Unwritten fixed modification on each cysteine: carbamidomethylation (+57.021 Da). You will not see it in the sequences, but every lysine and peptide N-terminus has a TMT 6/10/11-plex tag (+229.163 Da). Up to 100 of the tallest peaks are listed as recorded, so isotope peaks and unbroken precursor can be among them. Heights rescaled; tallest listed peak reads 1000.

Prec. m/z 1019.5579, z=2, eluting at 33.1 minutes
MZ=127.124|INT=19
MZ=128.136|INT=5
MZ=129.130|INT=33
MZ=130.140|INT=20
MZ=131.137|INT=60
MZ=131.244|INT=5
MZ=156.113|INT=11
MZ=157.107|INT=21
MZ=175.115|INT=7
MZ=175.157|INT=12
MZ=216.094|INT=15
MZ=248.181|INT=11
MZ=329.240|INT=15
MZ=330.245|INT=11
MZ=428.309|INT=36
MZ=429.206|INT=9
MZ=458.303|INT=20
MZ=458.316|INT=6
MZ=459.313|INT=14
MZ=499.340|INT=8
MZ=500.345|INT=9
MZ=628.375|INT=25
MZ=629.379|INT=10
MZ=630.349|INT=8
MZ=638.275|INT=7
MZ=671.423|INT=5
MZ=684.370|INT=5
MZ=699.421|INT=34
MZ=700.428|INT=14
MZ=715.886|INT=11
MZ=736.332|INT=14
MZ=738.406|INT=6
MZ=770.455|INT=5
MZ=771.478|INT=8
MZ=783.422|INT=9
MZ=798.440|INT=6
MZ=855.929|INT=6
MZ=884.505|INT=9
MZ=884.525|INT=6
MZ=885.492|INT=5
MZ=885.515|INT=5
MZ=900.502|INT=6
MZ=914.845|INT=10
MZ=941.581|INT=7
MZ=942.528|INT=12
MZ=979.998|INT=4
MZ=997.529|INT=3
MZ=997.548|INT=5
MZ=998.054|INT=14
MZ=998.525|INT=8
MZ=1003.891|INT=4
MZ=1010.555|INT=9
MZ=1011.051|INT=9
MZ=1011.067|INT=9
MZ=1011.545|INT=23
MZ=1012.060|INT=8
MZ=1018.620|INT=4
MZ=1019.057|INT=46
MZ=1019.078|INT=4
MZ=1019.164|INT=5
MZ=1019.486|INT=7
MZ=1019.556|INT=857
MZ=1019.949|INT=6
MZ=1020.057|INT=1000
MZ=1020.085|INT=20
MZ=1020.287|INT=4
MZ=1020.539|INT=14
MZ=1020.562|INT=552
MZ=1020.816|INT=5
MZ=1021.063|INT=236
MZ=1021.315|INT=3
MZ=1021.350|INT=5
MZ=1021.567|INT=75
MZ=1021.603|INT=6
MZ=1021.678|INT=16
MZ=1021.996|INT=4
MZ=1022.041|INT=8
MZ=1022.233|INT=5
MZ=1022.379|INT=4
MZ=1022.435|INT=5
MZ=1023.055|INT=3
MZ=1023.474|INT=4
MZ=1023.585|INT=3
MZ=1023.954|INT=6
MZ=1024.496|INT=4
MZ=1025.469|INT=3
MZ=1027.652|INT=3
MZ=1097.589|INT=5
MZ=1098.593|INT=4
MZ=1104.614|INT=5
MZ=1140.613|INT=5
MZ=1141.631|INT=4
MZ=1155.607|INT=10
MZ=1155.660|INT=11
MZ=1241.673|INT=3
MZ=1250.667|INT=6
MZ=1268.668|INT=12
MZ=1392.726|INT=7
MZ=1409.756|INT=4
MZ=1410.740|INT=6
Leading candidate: VVAEAANGPTTPAGDAVLR
Certainty: near certain, 99%
Other candidates: none in contention
Formula: C85[13C]4H149N24[15N]O29 | Precursor error: -2.2 ppm | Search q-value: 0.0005 | Source protein: Glutamate dehydrogenase (A0A2K9RG56) | Position in protein: 361-379 | Observed mass: 2037.101 Da
Peak identities: 175.115 y1, 458.303 y4, 630.349 y6, 798.440 y8, 1097.589 y11, 1268.668 y13, 1410.740 y15, 329.240 b1, 428.309 b2, 499.340 b3, 628.375 b4, 699.421 b5, 770.455 b6, 884.505 b7, 157.107 y1-H2O, 684.370 y7-NH3, 1250.667 y13-H2O, 1392.726 y15-H2O, 671.423 a5, 1010.555 p-H2O++, 1019.556 p++, 127.124 reporter ion, 128.136 reporter ion, 129.130 reporter ion, 130.140 reporter ion, 131.137 reporter ion, 629.379 b4 isotope, 700.428 b5 isotope, 885.515 b7 isotope, 1011.051 p-H2O++ isotope, 1020.057 p++ isotope, 1098.593 y11 isotope

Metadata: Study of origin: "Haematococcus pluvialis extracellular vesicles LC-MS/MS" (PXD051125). The sample: organism: Haematococcus pluvialis; material: extracellular vesicles from culture medium; treatment: high light (350 µmol/m2/s) and sodium acetate (45 mM) stress; extract: exosome protein extraction kit, tryptic peptides; method: TMT labelling, HPLC fractionation, LC-MS/MS. The protease here was trypsin.